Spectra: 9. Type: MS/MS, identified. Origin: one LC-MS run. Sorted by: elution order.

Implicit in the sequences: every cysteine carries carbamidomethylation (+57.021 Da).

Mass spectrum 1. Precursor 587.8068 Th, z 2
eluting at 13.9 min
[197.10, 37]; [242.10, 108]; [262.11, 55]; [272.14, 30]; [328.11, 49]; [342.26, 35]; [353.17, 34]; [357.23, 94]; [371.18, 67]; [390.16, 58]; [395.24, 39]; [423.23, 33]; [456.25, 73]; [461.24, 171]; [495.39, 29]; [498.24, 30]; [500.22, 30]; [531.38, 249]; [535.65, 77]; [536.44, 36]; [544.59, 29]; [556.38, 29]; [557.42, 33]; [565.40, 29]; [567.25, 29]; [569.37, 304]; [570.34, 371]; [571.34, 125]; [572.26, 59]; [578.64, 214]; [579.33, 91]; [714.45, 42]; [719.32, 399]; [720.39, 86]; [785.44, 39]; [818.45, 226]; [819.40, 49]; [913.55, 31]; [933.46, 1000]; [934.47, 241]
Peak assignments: 262.11 -> y(2) +SR; 390.16 -> y(3) +Q; 461.24 -> y(4) +A; 719.32 -> y(6) +EE; 818.45 -> y(7) +V; 933.46 -> y(8) +D; 531.38 -> y(9)^2+ +K; 242.10 -> b(2) +LK; 357.23 -> b(3) +D; 456.25 -> b(4) +V; 714.45 -> b(6) +EE; 785.44 -> b(7) +A; 913.55 -> b(8) +Q; 567.25 -> b(5)-H2O; 557.42 -> a(5); 578.64 -> precursor-H2O^2+; 720.39 -> y(6) 13C; 819.40 -> y(7) 13C; 934.47 -> y(8) 13C
Putative peptide: LKDVEEAQSR
How sure: 99%
Bonds covered: 7 of 9
Protein's organism: Bacillus subtilis
Observed mass: 1173.599 Da

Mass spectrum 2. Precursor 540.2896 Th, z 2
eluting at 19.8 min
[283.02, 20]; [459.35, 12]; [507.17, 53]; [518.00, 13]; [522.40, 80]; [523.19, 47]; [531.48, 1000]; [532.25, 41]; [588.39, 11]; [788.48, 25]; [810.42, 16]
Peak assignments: 531.48 -> precursor-H2O^2+
Putative peptide: QYAEEALKK
How sure: 90%
Bonds covered: 0 of 8
Protein's organism: Bacillus subtilis
Observed mass: 1078.565 Da

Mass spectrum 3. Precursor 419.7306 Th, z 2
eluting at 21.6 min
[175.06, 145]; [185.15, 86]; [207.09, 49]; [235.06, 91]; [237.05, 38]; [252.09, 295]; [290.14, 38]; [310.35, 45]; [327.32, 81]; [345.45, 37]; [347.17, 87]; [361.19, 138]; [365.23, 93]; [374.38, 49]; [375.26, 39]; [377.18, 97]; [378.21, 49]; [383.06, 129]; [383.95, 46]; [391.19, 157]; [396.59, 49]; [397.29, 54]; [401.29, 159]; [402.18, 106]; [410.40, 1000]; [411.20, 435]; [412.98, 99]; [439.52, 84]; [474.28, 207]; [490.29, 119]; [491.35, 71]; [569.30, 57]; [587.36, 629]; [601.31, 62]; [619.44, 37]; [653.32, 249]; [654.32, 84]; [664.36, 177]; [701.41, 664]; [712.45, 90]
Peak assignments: 175.06 -> y(1) +R; 290.14 -> y(2) +D; 361.19 -> y(3) +A; 474.28 -> y(4) +L; 587.36 -> y(5) +L; 701.41 -> y(6) +N; 252.09 -> b(2) +HN; 365.23 -> b(3) +L; 664.36 -> b(6) +LAD; 569.30 -> y(5)-H2O; 235.06 -> b(2)-NH3; 347.17 -> b(3)-H2O; 410.40 -> precursor-H2O^2+
Putative peptide: HNLLADR
How sure: 99%
Bonds covered: 6 of 6
Protein's organism: Bacillus subtilis
Observed mass: 837.447 Da

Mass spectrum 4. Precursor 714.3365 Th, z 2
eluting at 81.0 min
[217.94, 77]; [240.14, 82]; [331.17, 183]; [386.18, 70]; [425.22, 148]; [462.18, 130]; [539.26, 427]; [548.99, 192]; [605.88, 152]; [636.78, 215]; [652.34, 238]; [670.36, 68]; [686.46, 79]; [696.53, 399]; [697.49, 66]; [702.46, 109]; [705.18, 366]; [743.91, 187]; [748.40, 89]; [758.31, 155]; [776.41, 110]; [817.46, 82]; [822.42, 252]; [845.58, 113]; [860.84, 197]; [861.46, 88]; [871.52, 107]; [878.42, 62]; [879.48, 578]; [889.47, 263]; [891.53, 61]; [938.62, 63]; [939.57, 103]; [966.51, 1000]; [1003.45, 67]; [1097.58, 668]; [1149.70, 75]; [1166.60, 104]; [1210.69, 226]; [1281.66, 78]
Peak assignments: 425.22 -> y(3) +YDK; 539.26 -> y(4) +N; 652.34 -> y(5) +I; 822.42 -> y(7) +GL; 879.48 -> y(8) +G; 966.51 -> y(9) +S; 1097.58 -> y(10) +M; 1210.69 -> y(11) +L; 605.88 -> y(11)^2+; 217.94 -> b(2) +GC; 331.17 -> b(3) +L; 462.18 -> b(4) +M; 776.41 -> b(8); 889.47 -> b(9) +I; 1003.45 -> b(10) +N; 1166.60 -> b(11) +Y; 1281.66 -> b(12) +D; 758.31 -> b(8)-H2O; 871.52 -> b(9)-H2O; 1149.70 -> b(11)-NH3; 748.40 -> y(6)-NH3 or a(8); 861.46 -> y(8)-H2O or a(9); 705.18 -> precursor-H2O^2+
Putative peptide: GCLMSGGLINYDK
How sure: 99%
Bonds covered: 10 of 12
Protein's organism: Bacillus subtilis
Observed mass: 1426.658 Da

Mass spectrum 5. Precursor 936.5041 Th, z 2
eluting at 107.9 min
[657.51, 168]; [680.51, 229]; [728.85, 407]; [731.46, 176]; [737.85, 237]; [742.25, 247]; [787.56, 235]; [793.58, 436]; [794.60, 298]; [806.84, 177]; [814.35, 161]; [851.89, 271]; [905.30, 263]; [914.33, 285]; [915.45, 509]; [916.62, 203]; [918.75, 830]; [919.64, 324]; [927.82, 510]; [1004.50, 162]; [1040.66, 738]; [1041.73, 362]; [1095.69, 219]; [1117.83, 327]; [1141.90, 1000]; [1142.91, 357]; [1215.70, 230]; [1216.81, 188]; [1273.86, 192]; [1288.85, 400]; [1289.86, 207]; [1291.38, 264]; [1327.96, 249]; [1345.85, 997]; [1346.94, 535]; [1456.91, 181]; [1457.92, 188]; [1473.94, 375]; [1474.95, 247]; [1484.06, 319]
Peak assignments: 657.51 -> y(5); 1040.66 -> y(9); 1141.90 -> y(10) +T; 1288.85 -> y(11) +F; 1345.85 -> y(12) +G; 1473.94 -> y(13) +Q; 737.85 -> y(13)^2+; 731.46 -> b(7); 1215.70 -> b(12); 1456.91 -> y(13)-NH3; 1457.92 -> b(14)-H2O; 927.82 -> precursor-H2O^2+; 1041.73 -> y(9) 13C; 1142.91 -> y(10) 13C; 1216.81 -> b(12) 13C; 1289.86 -> y(11) 13C; 1346.94 -> y(12) 13C; 1474.95 -> y(13) 13C
Putative peptide: GELVQGFTTPGQFLHLK
How sure: 90%
Bonds covered: 6 of 16
Protein's organism: Bacillus subtilis
Observed mass: 1870.994 Da

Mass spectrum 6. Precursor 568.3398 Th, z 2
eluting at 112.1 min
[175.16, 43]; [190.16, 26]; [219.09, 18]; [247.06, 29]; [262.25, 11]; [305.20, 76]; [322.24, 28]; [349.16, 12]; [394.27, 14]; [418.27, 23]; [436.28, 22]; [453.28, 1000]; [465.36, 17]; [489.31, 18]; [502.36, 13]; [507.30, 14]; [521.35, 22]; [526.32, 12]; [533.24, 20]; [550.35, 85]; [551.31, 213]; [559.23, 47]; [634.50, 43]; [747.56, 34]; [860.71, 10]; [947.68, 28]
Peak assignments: 521.35 -> y(4); 634.50 -> y(5) +I; 747.56 -> y(6) +L; 947.68 -> y(8) +SL; 502.36 -> b(5)
Putative peptide: STSLLINFLK
How sure: 90%
Bonds covered: 4 of 9
Protein's organism: Bacillus subtilis
Observed mass: 1134.665 Da

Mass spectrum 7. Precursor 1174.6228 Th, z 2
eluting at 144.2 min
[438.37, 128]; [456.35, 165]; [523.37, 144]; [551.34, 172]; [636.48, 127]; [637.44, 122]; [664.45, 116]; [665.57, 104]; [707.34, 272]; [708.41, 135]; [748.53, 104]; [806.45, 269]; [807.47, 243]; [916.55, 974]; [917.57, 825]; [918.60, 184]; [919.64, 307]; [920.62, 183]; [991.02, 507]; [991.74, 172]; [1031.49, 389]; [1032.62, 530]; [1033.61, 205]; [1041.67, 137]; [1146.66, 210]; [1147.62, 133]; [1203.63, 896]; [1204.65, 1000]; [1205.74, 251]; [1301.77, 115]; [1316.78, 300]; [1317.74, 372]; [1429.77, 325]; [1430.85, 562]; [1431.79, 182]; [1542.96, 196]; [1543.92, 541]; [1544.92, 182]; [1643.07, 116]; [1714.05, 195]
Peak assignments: 748.53 -> y(6); 916.55 -> y(8) +PA; 1031.49 -> y(9) +D; 1146.66 -> y(10) +D; 1203.63 -> y(11) +G; 1316.78 -> y(12) +I; 1429.77 -> y(13) +L; 1542.96 -> y(14) +I; 991.02 -> y(19)^2+; 523.37 -> b(6); 636.48 -> b(7) +L; 707.34 -> b(8) +A; 806.45 -> b(9) +V; 919.64 -> b(10) +I; 1032.62 -> b(11) +L; 1317.74 -> b(14) +IGD; 438.37 -> a(5); 708.41 -> b(8) 13C; 920.62 -> b(10) 13C; 1033.61 -> b(11) 13C; 1147.62 -> y(10) 13C
Putative peptide: [-17.0265]-QGVTPGLAVILIGDDPASHSYVR
How sure: 90%
Bonds covered: 12 of 22
Protein's organism: Bacillus subtilis
Observed mass: 2347.231 Da

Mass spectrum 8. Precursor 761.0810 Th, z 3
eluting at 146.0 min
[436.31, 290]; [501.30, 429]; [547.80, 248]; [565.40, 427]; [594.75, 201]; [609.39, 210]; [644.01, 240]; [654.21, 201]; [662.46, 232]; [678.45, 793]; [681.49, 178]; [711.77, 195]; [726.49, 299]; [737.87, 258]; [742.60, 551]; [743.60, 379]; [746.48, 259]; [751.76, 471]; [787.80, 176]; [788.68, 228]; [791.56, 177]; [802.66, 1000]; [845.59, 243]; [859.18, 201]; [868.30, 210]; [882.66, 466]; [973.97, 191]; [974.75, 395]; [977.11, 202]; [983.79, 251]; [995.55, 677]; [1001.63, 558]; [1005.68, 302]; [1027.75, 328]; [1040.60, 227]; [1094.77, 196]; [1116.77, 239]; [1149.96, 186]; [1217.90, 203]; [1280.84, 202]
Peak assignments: 436.31 -> y(3) +TCR; 565.40 -> y(4) +E; 678.45 -> y(5) +I; 791.56 -> y(6) +I; 1001.63 -> y(8) +PL; 501.30 -> y(8)^2+; 1116.77 -> y(9) +D; 644.01 -> y(11)^2+ +VA; 882.66 -> b(10); 995.55 -> b(11) +I; 1094.77 -> b(12) +V; 547.80 -> b(12)^2+; 1280.84 -> b(14) +AD; 802.66 -> b(17)^2+ +PLI; 859.18 -> b(18)^2+ +I
Putative peptide: ALGDANVAGIIVADPLIIETCR
How sure: 90%
Bonds covered: 9 of 21
Protein's organism: Bacillus subtilis
Observed mass: 2280.221 Da

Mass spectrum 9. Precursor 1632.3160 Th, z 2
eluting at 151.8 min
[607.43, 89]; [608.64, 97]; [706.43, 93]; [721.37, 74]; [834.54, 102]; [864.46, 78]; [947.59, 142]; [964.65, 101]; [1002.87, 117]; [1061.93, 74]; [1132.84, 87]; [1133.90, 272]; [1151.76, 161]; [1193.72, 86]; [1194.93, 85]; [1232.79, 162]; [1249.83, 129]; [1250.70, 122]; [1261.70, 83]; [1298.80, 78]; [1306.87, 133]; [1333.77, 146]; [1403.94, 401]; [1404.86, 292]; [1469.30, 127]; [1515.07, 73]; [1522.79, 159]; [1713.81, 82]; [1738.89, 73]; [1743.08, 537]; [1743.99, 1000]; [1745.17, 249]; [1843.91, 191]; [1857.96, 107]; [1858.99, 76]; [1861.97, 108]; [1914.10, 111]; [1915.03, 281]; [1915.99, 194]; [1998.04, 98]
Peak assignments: 607.43 -> y(5); 706.43 -> y(6) +V; 1193.72 -> y(11); 1306.87 -> y(12) +L; 1403.94 -> y(13) +P; 1743.08 -> y(16) +PNQ; 1914.10 -> y(18) +GN; 964.65 -> b(7); 1249.83 -> b(10) +DAV; 1515.07 -> y(14)-NH3; 721.37 -> b(5)-NH3; 834.54 -> b(6)-NH3; 947.59 -> b(7)-NH3; 1232.79 -> b(10)-NH3; 1333.77 -> b(11)-NH3; 1843.91 -> b(16)-NH3; 1250.70 -> b(10) 13C; 1404.86 -> y(13) 13C
Putative peptide: QYWMELLDAVTGNPNQPLSSLSLVTETEK
How sure: 90%
Bonds covered: 9 of 28
Protein's organism: Bacillus subtilis
Observed mass: 3262.617 Da

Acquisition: The sample material stems from Bacillus subtilis subsp. subtilis str. 168. Proteins were digested with trypsin. Frag. method: CID. The fragment scans are low resolution (about ±0.5 m/z).